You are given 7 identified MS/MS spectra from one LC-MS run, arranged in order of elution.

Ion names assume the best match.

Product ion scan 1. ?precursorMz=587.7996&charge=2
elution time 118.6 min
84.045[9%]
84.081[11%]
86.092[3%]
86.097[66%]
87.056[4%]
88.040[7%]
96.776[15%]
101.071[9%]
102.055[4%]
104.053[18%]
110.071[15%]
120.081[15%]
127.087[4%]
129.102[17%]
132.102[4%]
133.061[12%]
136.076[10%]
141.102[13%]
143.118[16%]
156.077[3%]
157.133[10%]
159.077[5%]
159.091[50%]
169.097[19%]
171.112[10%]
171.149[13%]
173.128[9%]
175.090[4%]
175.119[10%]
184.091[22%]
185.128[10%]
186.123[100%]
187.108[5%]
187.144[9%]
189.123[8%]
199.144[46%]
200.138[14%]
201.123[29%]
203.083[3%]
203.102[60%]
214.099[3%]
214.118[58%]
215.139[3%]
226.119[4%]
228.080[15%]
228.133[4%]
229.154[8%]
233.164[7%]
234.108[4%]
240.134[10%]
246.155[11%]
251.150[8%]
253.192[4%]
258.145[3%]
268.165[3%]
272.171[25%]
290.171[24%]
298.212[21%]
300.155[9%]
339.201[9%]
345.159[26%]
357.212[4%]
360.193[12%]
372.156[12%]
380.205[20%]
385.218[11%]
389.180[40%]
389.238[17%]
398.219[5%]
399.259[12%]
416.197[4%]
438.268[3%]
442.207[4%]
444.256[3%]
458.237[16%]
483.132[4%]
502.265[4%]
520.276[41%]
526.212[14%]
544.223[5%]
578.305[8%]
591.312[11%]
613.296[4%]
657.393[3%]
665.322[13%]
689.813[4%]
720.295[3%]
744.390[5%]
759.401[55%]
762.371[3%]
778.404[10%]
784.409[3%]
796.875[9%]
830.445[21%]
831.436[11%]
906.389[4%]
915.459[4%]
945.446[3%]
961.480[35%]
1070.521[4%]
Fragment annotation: {"84.045": "immonium E-18", "84.081": "immonium K-17", "87.056": "a1", "102.055": "immonium E", "104.053": "immonium M", "120.081": "immonium F", "129.102": "y1-18", "186.123": "a2", "214.118": "b2", "240.134": "APA internal", "258.145": "y2-18", "345.159": "b3", "380.205": "y7(2+)", "416.197": "b4", "502.265": "y4-18", "520.276": "y4", "591.312": "y5", "613.296": "PAAPFE internal", "759.401": "y7", "830.445": "y8", "961.480": "y9"}
Leading candidate: NVMAPAAPFEK [95%]
Calculated mass: 1173.5852 Da

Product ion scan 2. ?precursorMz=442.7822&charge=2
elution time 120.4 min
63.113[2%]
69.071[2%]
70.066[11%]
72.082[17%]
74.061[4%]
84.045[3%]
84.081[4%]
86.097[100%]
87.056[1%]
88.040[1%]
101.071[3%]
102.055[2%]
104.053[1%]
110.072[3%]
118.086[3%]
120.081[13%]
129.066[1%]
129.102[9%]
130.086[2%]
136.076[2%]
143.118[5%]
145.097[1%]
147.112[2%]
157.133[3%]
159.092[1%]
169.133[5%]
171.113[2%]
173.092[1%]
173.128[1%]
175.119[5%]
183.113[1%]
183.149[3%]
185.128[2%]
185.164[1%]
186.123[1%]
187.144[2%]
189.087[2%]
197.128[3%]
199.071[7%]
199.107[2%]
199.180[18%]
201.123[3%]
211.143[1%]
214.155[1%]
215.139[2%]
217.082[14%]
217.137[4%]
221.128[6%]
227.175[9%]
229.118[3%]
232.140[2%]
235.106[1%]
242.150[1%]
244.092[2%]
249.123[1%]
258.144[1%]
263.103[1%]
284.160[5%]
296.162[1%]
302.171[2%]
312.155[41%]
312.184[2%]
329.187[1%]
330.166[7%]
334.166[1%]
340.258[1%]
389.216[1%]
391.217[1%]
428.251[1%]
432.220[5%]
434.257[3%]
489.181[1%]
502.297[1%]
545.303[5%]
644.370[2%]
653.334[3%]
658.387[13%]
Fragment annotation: {"84.045": "immonium E-18", "86.097": "immonium L/I", "102.055": "immonium E", "175.119": "y1", "199.180": "a2", "227.175": "b2", "232.140": "y2", "340.258": "b3", "432.220": "y4", "545.303": "y5", "658.387": "y6"}
Leading candidate: IILLAEGR [95%]
Calculated mass: 883.5491 Da

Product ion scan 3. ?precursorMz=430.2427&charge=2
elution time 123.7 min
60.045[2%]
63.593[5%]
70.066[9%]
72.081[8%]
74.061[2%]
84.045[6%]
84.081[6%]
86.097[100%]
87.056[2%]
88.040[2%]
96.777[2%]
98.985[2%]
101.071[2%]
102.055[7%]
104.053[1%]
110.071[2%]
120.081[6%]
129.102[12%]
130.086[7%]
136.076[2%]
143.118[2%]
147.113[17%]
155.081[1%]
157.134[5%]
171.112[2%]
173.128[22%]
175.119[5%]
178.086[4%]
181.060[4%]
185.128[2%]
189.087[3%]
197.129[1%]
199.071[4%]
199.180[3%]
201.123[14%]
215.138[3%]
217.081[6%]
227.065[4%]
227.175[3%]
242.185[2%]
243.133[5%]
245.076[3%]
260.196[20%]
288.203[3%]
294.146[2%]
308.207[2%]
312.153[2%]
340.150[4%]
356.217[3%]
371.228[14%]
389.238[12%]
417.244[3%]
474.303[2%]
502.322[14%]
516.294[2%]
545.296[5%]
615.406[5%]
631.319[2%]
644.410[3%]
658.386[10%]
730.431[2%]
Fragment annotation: {"72.081": "immonium V", "84.045": "immonium E-18", "84.081": "immonium K-17", "86.097": "immonium L/I", "102.055": "a1", "129.102": "y1-18", "130.086": "y1-17", "147.113": "y1", "201.123": "a2", "215.138": "EL-28 internal", "242.185": "y2-18", "243.133": "EL internal", "260.196": "y2", "340.150": "b3-18", "356.217": "LEL internal", "371.228": "y3-18", "389.238": "y3", "502.322": "y4", "730.431": "y6"}
Leading candidate: EVELELK [99%]
Calculated mass: 858.4698 Da

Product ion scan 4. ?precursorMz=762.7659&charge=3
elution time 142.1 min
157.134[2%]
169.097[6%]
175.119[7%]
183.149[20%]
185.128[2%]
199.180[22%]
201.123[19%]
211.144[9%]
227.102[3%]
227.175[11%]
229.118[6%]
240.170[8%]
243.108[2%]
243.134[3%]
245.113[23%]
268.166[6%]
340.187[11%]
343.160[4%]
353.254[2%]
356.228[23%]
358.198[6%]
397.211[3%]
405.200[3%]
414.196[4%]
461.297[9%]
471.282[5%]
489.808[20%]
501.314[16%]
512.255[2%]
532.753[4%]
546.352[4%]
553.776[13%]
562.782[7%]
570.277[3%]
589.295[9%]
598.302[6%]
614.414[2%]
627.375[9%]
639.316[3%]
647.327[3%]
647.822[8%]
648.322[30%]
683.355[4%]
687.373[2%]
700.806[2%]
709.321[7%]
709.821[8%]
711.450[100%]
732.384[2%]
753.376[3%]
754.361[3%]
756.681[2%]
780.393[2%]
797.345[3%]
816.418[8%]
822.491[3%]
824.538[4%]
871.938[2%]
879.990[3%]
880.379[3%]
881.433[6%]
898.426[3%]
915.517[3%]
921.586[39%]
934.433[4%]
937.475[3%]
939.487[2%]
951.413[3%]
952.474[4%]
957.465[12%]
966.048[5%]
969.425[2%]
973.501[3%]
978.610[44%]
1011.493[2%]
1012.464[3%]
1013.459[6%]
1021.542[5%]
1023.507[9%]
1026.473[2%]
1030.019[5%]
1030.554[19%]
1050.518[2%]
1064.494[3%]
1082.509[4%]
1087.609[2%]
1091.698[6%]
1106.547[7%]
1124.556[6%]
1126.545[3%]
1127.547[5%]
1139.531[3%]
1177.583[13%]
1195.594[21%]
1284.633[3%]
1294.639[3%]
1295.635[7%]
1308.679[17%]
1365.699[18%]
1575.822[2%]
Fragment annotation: {"157.134": "AI-28 internal", "175.119": "y1", "183.149": "PI-28 internal", "185.128": "AI internal", "199.180": "a2", "211.144": "PI internal", "227.175": "b2", "243.134": "IE internal", "268.166": "IGP internal", "356.228": "y6(2+)", "461.297": "y8(2+)", "489.808": "y9(2+)", "501.314": "y4", "512.255": "b10(2+)", "546.352": "y10(2+)", "553.776": "b11-18(2+)", "562.782": "b11(2+)", "589.295": "b12-18(2+)", "598.302": "b12(2+)", "683.355": "b14(2+)", "687.373": "y20(3+)", "711.450": "y6", "780.393": "b7", "822.491": "y16(2+)", "824.538": "y7", "879.990": "y17(2+)", "881.433": "b8", "915.517": "y18(2+)", "921.586": "y8", "952.474": "b9", "966.048": "y19(2+)", "978.610": "y9", "1021.542": "y20-18(2+)", "1023.507": "b10", "1030.554": "y20(2+)", "1091.698": "y10", "1106.547": "b11-18", "1124.556": "b11", "1177.583": "b12-18", "1195.594": "b12", "1308.679": "b13", "1365.699": "b14", "1575.822": "b16"}
Leading candidate: IIETADHTAATAIGPIPLPTKR [99%]
Calculated mass: 2285.2743 Da

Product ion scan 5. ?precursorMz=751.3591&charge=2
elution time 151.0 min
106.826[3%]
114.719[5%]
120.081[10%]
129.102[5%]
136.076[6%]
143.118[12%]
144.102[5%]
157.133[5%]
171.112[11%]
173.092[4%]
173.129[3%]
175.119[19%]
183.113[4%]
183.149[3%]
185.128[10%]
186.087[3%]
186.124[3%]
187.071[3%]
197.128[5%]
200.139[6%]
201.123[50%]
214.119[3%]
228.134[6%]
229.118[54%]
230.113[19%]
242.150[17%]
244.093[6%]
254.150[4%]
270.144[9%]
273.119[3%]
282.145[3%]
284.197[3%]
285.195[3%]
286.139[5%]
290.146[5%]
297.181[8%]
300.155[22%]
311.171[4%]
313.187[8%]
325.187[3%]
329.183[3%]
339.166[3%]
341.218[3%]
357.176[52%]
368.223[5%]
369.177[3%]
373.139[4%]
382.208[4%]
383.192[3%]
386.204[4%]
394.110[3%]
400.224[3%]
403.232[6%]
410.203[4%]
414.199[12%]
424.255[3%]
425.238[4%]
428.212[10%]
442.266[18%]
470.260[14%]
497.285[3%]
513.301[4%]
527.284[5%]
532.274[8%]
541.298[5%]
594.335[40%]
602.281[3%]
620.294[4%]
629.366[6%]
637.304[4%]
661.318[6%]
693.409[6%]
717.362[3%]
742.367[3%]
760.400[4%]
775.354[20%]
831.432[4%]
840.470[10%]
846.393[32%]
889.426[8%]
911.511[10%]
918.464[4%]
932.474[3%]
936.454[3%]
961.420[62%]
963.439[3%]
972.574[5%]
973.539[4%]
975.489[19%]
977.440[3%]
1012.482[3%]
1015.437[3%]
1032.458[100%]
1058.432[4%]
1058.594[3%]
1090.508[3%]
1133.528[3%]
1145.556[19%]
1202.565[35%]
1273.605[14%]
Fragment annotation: {"143.118": "GL-28 internal", "157.133": "LA-28 internal", "171.112": "GL internal", "175.119": "y1", "185.128": "LA internal", "186.087": "AN internal", "187.071": "AD internal", "201.123": "a2", "229.118": "b2", "242.150": "LAG internal", "244.093": "NE internal", "273.119": "y2-17", "282.145": "b3-18", "290.146": "y2", "300.155": "b3", "313.187": "AGLA internal", "329.183": "a4", "339.166": "b4-18", "357.176": "b4", "386.204": "y3-17", "403.232": "y3", "442.266": "a5", "470.260": "b5", "513.301": "a6", "532.274": "y4", "541.298": "b6", "637.304": "y12(2+)", "661.318": "y5", "775.354": "y6", "846.393": "y7", "961.420": "y8", "1015.437": "y9-17", "1032.458": "y9", "1202.565": "y11", "1273.605": "y12"}
Leading candidate: DLAGLADANEELDR [99%]
Calculated mass: 1500.7056 Da

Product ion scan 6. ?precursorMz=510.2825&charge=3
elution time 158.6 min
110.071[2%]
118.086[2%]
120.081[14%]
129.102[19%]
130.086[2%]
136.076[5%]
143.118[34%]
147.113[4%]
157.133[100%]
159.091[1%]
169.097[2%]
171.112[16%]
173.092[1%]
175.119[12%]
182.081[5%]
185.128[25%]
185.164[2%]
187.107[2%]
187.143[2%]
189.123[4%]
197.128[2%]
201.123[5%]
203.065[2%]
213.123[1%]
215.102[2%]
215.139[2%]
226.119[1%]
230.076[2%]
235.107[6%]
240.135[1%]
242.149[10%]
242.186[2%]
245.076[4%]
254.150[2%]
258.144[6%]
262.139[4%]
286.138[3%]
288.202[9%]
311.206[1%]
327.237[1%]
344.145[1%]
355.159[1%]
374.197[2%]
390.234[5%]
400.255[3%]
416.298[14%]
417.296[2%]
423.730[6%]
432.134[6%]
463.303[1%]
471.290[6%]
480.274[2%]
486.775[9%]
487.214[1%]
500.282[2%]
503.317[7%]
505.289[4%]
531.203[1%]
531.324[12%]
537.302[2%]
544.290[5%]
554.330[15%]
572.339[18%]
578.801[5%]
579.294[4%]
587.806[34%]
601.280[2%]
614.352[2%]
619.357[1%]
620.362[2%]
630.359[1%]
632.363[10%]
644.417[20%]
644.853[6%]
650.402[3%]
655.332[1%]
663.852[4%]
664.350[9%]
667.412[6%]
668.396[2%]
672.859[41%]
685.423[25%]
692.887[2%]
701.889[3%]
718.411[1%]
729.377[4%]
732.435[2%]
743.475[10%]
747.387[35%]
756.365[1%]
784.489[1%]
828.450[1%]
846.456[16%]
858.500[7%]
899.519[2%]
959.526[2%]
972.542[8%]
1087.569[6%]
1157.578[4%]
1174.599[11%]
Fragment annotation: {"143.118": "IG-28 internal", "157.133": "a2", "171.112": "IG internal", "175.119": "y1", "185.128": "b2", "187.107": "DV-28 internal", "201.123": "LS internal", "203.065": "SD internal", "215.102": "DV internal", "230.076": "DN internal", "240.135": "GLS-18 internal", "242.149": "b3", "242.186": "KL internal", "258.144": "GLS internal", "288.202": "y2", "416.298": "y3", "432.134": "SDND internal", "486.775": "y8(2+)", "531.324": "y4", "544.290": "y9(2+)", "578.801": "y10-18(2+)", "579.294": "y10-17(2+)", "587.806": "y10(2+)", "663.852": "y12-18(2+)", "664.350": "y12-17(2+)", "672.859": "y12(2+)", "743.475": "y6", "858.500": "y7", "972.542": "y8", "1087.569": "y9", "1157.578": "y10-17", "1174.599": "y10"}
Leading candidate: AIGLSDNDVLDKLR [99%]
Calculated mass: 1527.8257 Da

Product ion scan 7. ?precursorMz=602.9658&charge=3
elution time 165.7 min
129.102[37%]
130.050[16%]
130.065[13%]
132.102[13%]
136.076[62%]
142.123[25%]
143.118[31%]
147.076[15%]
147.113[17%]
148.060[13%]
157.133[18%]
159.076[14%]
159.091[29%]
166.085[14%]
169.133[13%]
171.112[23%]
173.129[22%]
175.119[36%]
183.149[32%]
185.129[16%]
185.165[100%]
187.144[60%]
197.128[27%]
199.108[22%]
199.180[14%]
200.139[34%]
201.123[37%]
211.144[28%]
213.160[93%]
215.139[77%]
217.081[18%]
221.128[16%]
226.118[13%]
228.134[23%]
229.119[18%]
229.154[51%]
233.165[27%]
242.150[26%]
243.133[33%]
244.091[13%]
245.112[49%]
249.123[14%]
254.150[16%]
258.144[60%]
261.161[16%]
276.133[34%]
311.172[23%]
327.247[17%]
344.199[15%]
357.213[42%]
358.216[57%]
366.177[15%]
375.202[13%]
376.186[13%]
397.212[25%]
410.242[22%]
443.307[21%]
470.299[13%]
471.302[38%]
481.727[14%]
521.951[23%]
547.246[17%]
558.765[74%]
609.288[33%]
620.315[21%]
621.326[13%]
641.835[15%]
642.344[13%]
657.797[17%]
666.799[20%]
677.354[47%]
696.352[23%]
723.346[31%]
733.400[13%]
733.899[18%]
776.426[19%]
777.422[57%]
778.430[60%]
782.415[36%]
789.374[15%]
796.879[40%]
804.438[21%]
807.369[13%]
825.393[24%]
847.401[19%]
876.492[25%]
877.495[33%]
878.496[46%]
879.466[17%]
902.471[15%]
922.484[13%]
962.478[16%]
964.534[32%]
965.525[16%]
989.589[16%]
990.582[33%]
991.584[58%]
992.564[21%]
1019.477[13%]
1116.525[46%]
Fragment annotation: {"175.119": "y1", "187.144": "a2", "197.128": "b2-18", "215.139": "b2", "344.199": "b3-18", "376.186": "FLD internal", "481.727": "y8(2+)", "558.765": "y10(2+)", "609.288": "y11(2+)", "657.797": "y12-18(2+)", "666.799": "y12(2+)", "696.352": "y6", "723.346": "y13(2+)", "796.879": "y14(2+)", "825.393": "y7", "847.401": "y15(2+)", "1019.477": "y9", "1116.525": "y10"}
Leading candidate: LTFLDTPGHEAFTAMR [99%]
Calculated mass: 1805.8771 Da

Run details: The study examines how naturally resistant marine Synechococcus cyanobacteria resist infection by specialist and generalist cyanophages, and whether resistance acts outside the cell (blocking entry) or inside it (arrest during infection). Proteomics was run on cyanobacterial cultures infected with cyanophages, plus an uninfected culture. Sample details: organism: Synechococcus; treatment: cyanophage infection. Proteins were cut into peptides with trypsin. Acquisition details: instrument Q Exactive, fragmentation HCD.